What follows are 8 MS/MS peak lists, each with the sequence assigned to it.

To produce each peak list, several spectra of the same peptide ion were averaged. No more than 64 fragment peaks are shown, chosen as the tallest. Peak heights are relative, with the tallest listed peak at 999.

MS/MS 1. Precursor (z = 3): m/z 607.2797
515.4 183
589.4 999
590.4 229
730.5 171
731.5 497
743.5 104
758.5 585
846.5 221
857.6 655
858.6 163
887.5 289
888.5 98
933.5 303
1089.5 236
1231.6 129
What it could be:
  THLYGWESDAAVEDAR, probability 0.90
Calculated monoisotopic mass: 1818.8173 Da; Residues the ladder does not order: T1-Y4, G5-W6, V12-E13, D14-R16
Ions assigned: b4 at 515.4 | y5 at 589.4 | y5 isotope at 590.4 | b13++ at 730.5 | y7 at 731.5 | b6 at 758.5 | y8 at 846.5 | b7 at 887.5 | b7 isotope at 888.5 | y9 at 933.5 | b9 at 1089.5 | b11 at 1231.6

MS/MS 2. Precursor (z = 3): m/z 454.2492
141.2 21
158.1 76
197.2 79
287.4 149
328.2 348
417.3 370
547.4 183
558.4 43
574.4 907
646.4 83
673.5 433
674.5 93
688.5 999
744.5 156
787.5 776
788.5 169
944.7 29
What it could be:
  RGNFVVAAELER, probability 0.90
Calculated monoisotopic mass: 1359.7259 Da; Residues the ladder does not order: R1-N3, F4-V5, A8-E9, L10-R12
Ions assigned: y1-NH3 at 158.1 | b2-NH3 at 197.2 | b3 at 328.2 | y3 at 417.3 | b5 or y10++ at 574.4 | b6 at 673.5 | b6 isotope at 674.5 | y6 at 688.5 | b7 at 744.5 | y7 at 787.5 | y7 isotope at 788.5 | b9 at 944.7

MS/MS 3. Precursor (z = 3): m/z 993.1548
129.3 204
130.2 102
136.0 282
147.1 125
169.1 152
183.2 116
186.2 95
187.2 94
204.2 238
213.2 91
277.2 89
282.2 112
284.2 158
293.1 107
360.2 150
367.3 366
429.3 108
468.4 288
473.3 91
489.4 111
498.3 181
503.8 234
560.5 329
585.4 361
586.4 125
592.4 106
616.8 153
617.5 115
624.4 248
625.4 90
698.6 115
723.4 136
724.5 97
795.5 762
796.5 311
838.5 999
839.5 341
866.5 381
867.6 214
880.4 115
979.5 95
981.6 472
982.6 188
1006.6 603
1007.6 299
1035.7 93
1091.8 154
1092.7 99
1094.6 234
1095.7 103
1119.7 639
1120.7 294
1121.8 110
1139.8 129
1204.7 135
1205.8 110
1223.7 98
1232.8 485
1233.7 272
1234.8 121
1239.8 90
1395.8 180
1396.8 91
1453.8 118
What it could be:
  RLPAADVDPALLYEDDELDAPISMYGK, probability 0.99
Calculated monoisotopic mass: 2976.4427 Da; Residues the ladder does not order: R1-D6, P21-I22, M24-Y25
Ions assigned: y1 at 147.1 | y2-H2O at 186.2 | y2 at 204.2 | y3 or b3 at 367.3 | b9++ at 468.4 | y4 at 498.3 | b10++ at 503.8 | b11++ at 560.5 | y5 at 585.4 | y5 isotope at 586.4 | b6 at 624.4 | b6 isotope at 625.4 | b13++ at 698.6 | b7 at 723.4 | y7 at 795.5 | y7 isotope at 796.5 | b8 at 838.5 | b8 isotope at 839.5 | y8 at 866.5 | y8 isotope at 867.6 | y9 at 981.6 | y9 isotope at 982.6 | b10 at 1006.6 | b10 isotope at 1007.6 | y10 at 1094.6 | y10 isotope at 1095.7 | b11 at 1119.7 | b11 isotope at 1120.7 | a12 at 1204.7 | y11 at 1223.7 | b12 at 1232.8 | b12 isotope at 1233.7 | b13 at 1395.8 | b13 isotope at 1396.8 | y13 at 1453.8

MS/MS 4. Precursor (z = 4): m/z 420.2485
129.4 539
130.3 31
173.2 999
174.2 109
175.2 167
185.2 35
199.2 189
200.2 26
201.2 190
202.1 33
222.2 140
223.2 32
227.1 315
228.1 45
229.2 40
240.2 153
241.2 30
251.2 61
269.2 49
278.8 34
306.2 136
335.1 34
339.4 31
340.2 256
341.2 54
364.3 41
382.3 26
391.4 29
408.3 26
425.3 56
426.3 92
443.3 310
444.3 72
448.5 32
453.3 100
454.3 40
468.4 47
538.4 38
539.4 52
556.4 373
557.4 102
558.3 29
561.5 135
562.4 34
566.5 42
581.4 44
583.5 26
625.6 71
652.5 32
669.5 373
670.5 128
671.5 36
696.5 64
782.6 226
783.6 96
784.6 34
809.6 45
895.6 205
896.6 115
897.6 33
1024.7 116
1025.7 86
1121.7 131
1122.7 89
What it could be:
  SLVEKPELLLLHMR, probability 0.99
Calculated monoisotopic mass: 1676.9647 Da; Residues the ladder does not order: S1-L2, V3-E4
Ions assigned: a2 at 173.2 | y1 at 175.2 | b2 at 201.2 | y3++ at 222.2 | y4++ at 278.8 | y2 at 306.2 | y3-H2O at 425.3 | y3-NH3 at 426.3 | y3 at 443.3 | y3 isotope at 444.3 | y7++ at 448.5 | y4-H2O at 538.4 | y4 at 556.4 | y9++ at 561.5 | y10++ at 625.6 | y5-NH3 at 652.5 | y5 at 669.5 | y5 isotope at 670.5 | y6 at 782.6 | y7 at 895.6 | y8 at 1024.7 | y8 isotope at 1025.7 | y9 at 1121.7

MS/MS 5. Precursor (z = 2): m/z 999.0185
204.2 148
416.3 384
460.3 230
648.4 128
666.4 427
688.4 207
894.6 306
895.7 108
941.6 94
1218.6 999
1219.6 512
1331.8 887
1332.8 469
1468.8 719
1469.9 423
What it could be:
  SSIQLHLDGSTAVVEDIGR, probability 0.90
Calculated monoisotopic mass: 1996.0225 Da; Residues the ladder does not order: S1-Q4, G9-V13, V14-E15, D16-R19
Ions assigned: b4 at 416.3 | y4 at 460.3 | b6-H2O at 648.4 | b6 at 666.4 | y6 at 688.4 | b8 at 894.6 | b8 isotope at 895.7 | y9-H2O at 941.6 | y12 at 1218.6 | y12 isotope at 1219.6 | y13 at 1331.8 | y13 isotope at 1332.8 | y14 at 1468.8 | y14 isotope at 1469.9

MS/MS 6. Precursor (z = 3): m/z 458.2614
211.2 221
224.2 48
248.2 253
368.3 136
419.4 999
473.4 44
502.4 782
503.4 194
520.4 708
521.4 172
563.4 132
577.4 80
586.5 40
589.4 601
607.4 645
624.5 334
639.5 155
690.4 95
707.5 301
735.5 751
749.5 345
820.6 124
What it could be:
  RVYTSQLQHLK, probability 0.90
Calculated monoisotopic mass: 1371.7623 Da; Residues the ladder does not order: R1-Y3, L7-K11
Ions assigned: b6++ at 368.3 | b3 at 419.4 | b4-H2O at 502.4 | b4 at 520.4 | b4 isotope at 521.4 | b5 at 607.4 | b6 at 735.5

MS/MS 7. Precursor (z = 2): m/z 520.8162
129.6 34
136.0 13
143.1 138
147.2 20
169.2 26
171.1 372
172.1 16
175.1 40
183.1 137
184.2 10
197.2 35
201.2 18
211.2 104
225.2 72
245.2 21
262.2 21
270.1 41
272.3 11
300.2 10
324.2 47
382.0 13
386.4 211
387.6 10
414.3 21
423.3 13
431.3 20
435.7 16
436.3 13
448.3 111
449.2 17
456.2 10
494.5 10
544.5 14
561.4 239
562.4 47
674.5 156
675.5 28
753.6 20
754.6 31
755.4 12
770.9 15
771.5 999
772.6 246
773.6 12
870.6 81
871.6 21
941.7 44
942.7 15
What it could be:
  VAVPLLWSR, probability 0.99
Calculated monoisotopic mass: 1039.6179 Da; Residues the ladder does not order: none
Ions assigned: a2 at 143.1 | b2 at 171.1 | y1 at 175.1 | y2-NH3 at 245.2 | y2 at 262.2 | b3 at 270.1 | y6++ at 386.4 | y3-NH3 at 431.3 | y3 at 448.3 | y3 isotope at 449.2 | y4 at 561.4 | y4 isotope at 562.4 | y5 at 674.5 | y5 isotope at 675.5 | y6-H2O at 753.6 | y6-NH3 at 754.6 | y6-NH3 isotope at 755.4 | y6 at 771.5 | y6 isotope at 772.6 | y7 at 870.6 | y7 isotope at 871.6 | y8 at 941.7 | y8 isotope at 942.7

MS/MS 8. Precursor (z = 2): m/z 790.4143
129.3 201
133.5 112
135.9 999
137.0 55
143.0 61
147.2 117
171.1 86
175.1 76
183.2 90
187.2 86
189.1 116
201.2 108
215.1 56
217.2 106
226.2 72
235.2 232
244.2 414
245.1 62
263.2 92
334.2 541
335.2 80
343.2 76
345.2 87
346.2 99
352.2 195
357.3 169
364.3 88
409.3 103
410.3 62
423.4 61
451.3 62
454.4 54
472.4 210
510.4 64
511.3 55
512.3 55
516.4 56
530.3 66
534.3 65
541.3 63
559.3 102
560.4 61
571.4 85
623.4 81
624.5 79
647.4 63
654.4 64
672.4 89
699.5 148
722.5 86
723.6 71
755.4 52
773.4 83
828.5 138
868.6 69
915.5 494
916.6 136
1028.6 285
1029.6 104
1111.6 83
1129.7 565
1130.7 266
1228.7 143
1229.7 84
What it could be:
  STYVTLSEQVDLPK, probability 0.99
Calculated monoisotopic mass: 1578.8141 Da; Residues the ladder does not order: S1-T2
Ions assigned: Imm-Y at 135.9 | y1 at 147.2 | b2-H2O at 171.1 | b2 at 189.1 | y2-H2O at 226.2 | y2 at 244.2 | b3-H2O at 334.2 | b3 at 352.2 | y3 at 357.3 | a4 at 423.4 | b4 at 451.3 | y4-H2O at 454.4 | y4 at 472.4 | b5-H2O at 534.3 | y5 at 571.4 | b6-H2O at 647.4 | y6 at 699.5 | y7 at 828.5 | y8 at 915.5 | y8 isotope at 916.6 | y9 at 1028.6 | y9 isotope at 1029.6 | y10-H2O at 1111.6 | y10 at 1129.7 | y10 isotope at 1130.7 | y11 at 1228.7 | y11 isotope at 1229.7

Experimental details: Organism: Zea mays. The spectra were recorded with HCD fragmentation. Fragments were measured at unit resolution, so match them within 0.5 m/z.